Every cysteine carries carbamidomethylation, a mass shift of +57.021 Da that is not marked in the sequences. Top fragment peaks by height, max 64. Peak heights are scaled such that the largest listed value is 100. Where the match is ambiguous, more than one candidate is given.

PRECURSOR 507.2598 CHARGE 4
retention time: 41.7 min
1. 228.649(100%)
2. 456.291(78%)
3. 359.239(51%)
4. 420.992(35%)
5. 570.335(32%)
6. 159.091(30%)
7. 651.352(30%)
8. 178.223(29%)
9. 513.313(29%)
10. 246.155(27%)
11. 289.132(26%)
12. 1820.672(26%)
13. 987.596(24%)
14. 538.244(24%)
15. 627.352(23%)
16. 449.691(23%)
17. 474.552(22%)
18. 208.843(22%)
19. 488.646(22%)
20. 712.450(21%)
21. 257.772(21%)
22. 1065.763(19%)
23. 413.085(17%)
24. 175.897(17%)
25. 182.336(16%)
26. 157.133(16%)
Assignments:
mz,ion
246.155,y2
359.239,y3
456.291,y4
228.649,y4^2
513.313,y5
570.335,y6
627.352,y7
159.091,immonium W
Best hit: WFDGKDHLALDTGGGPLAR (fairly confident)
Modifications: none | Chemical formula: C91H136N26O27 | Calculated mass: 2025.0068 Da | Precursor error: +1.6 ppm | Intensity explained: 47% | Cleavages seen: 6 of 18 | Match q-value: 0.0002 | Source protein: Hydrogen:quinone oxidoreductase (MSMEI_2652, I7FC61) | Location: 376-394

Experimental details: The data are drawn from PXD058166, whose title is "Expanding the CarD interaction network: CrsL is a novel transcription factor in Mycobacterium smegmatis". The sample derives from Mycolicibacterium smegmatis. Sample conditions: material: cells; genotype: wild type (untagged); time: stationary phase (24 h); medium: Middlebrook 7H9 with 0.2% glycerol and 0.05% Tween 80; extract: anti-FLAG immunoprecipitation eluate. The protein sample was treated with trypsin for digestion. Fragmentation by HCD; spectra measured on Orbitrap Fusion Lumos.